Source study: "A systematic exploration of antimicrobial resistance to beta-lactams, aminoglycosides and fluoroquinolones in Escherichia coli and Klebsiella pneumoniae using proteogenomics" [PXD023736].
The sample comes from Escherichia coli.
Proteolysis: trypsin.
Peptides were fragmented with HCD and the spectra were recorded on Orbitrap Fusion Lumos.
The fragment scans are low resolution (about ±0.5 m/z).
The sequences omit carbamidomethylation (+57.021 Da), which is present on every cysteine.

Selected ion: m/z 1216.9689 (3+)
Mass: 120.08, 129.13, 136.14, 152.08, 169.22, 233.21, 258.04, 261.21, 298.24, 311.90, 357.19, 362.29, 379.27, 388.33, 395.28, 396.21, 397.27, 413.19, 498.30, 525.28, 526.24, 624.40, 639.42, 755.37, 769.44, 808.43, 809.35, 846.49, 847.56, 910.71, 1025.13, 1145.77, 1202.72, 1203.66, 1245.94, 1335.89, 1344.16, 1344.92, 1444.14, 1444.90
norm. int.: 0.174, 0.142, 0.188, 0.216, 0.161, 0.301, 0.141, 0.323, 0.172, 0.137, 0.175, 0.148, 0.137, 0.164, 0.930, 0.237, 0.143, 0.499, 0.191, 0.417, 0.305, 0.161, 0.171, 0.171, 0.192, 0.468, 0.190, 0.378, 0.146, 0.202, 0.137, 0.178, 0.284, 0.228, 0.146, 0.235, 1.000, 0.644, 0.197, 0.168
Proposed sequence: IFTEDGVSIPVTVIEVEAN(+0.98)RVTQVKDLANDGYR (prob. 20%) or IFTEDGVSIPVTVIEVEANRVTQ(+0.98)VKDLANDGYR (prob. 10%) or IFTEDGVSIPVTVIEVEANRVTQVKDLANDGYR selected as M+1 (prob. 10%)
Neutral mass: 3647.885 Da
Peaks accounted for (best match):
y(3): 395.28
y(5): 624.40
y(7): 808.43
y(18)++: 1025.13
y(22)++: 1245.94
y(24)++: 1344.16
y(26)++: 1444.14
b(2): 261.21
b(3): 362.29
a(2): 233.21
Imm-F: 120.08
Imm-Y: 136.14
y(3) M+1: 396.21
y(7) M+1: 809.35